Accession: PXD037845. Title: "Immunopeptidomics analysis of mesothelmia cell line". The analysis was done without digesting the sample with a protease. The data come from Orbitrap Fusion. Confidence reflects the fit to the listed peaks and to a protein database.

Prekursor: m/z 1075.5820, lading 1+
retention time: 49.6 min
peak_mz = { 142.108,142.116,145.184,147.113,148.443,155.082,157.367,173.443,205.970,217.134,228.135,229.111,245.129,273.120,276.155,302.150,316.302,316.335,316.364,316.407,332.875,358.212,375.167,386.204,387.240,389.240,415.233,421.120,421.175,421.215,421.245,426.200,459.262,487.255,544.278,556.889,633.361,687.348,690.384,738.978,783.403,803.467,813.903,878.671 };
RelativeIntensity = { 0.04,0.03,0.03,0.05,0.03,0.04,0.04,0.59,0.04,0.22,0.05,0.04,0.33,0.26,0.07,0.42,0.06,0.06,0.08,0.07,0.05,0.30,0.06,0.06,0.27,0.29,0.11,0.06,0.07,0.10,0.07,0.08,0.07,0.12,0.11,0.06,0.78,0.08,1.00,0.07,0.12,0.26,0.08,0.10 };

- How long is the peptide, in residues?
  Peptide length = 10 residues.

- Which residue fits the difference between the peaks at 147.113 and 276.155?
  A difference of 129.042 is observed; it matches glutamate (E), residue mass 129.043.

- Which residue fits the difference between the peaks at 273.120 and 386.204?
  The residue matching the gap of 113.084 is leucine or isoleucine (L/I), residue mass 113.084.

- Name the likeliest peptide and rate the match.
  SANIGPFLEK, confident

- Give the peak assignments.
  147.113: y1, 276.155: y2, 389.240: y3, 633.361: y5, 690.384: y6, 803.467: y7, 273.120: b3, 386.204: b4, 687.348: b7, 426.200: b5-NH3, 783.403: b8-NH3, 358.212: a4, 155.082: int. GP, 217.134: int. PF-CO, 228.135: int. NI, 245.129: int. PF, 302.150: int. GPF, 415.233: int. IGPF, 487.255: int. PFLE

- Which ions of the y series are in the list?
  y1, y2, y3, y5, y6 and y7.

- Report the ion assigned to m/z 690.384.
  That peak, m/z 690.384, is y6: the last 6 residues (GPFLEK), charge 1+.